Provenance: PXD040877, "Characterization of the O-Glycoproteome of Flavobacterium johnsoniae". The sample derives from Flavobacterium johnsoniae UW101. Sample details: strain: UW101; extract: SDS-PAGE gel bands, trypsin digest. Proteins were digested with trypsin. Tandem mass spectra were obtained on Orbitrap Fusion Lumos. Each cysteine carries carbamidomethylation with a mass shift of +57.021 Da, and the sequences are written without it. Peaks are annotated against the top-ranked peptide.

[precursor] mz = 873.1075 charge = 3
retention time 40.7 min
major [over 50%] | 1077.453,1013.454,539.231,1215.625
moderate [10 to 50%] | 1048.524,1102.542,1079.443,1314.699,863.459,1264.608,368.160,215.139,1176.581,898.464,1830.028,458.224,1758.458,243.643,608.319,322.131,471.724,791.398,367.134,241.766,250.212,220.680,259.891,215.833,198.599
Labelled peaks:
1077.453,y9
539.231,y9²⁺
1102.542,b10
1215.625,b11 +L
608.319,b11²⁺
1314.699,b12 +V
1013.454,y9-CH4SO
898.464,b8-H2O
215.139,a2
Top candidate: EIGYEKPVGELVLLPDM(ox)EQQGEK [0.60]; or another sequence or form [0.40]
Measured neutral mass: 2616.301 Da